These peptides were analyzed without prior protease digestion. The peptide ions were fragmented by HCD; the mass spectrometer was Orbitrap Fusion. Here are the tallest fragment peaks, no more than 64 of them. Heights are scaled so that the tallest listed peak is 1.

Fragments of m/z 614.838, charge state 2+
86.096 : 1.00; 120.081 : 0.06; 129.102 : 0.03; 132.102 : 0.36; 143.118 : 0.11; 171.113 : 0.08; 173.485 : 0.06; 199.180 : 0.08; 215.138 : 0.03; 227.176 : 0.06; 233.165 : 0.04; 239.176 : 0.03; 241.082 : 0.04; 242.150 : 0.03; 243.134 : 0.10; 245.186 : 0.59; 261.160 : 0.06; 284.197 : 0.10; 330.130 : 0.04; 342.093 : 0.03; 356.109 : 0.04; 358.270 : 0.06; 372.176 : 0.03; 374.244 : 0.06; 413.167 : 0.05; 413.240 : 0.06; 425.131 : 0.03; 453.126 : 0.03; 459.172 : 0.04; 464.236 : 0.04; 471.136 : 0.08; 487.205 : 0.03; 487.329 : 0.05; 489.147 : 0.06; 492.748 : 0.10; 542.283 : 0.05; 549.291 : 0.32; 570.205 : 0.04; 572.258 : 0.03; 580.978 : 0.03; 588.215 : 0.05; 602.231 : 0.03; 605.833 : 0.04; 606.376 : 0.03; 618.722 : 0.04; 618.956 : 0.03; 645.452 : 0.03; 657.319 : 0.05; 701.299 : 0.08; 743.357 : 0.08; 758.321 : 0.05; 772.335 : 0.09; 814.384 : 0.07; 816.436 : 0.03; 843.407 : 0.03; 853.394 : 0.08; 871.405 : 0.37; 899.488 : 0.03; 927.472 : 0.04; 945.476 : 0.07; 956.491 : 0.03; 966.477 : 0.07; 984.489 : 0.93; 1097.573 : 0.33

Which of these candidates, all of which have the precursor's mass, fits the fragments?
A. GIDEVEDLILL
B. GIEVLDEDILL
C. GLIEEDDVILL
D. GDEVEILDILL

(C)

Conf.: 99%
Peak labels:
mz,ion
86.096,imm. L/I
132.102,y1
143.118,a2
171.113,b2
215.138,internal IE-CO
227.176,y2-H2O
243.134,internal IE
245.186,y2
284.197,b3
330.130,internal DDV
358.270,y3
372.176,internal IEE
413.240,b4
459.172,internal EDDV
487.205,internal IEED
489.147,internal EEDD
542.283,b5
605.833,p-H2O++
772.335,b7
816.436,y7
843.407,a8
853.394,b8-H2O
871.405,b8
927.472,y8-H2O
945.476,y8
956.491,a9
966.477,b9-H2O
984.489,b9
1097.573,b10
Probable second peptide in the scan: FLLLPDAEAQL, charge 2, m/z 615.34; its peaks: b2 261.160, b3 374.244, b4 487.329, y7 743.357, b8 899.488